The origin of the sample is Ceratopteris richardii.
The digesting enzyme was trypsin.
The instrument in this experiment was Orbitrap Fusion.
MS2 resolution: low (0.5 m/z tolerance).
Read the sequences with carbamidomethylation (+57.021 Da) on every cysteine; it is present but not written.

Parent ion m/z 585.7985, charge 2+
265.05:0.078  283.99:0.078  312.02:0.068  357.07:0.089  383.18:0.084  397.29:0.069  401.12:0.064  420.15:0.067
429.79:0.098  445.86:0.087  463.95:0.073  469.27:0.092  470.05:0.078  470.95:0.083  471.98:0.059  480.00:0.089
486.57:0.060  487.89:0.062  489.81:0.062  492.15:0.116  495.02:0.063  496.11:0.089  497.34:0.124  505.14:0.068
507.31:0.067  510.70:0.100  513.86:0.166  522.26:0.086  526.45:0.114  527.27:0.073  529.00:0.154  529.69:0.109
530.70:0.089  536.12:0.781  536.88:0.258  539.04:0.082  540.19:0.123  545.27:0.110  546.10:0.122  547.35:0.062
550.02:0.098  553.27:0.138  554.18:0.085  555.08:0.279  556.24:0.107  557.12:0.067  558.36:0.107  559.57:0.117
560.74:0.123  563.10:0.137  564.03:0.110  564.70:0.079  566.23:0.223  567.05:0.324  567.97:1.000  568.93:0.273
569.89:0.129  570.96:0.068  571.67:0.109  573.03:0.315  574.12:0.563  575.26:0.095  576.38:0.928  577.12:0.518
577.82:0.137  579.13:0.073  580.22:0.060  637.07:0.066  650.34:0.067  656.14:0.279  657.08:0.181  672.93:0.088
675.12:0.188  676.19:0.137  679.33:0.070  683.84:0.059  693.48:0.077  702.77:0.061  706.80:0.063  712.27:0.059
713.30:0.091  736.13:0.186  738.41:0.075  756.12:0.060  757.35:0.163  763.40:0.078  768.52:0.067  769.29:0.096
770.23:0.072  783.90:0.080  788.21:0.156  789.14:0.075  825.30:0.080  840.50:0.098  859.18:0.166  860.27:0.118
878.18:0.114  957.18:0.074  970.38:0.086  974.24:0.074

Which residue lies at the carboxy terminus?
Arginine (R)

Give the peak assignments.
546.10 (y4); 675.12 (y5); 788.21 (y6); 974.24 (y8); 536.12 (y9++); 383.18 (b4); 496.11 (b5); 957.18 (y8-NH3); 283.99 (a3); 859.18 (y7 or b8); 576.38 (precursor-H2O++); 789.14 (y6 13C)

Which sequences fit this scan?
VPDALEFSHR
Confidence: 0.99
Next best: none in contention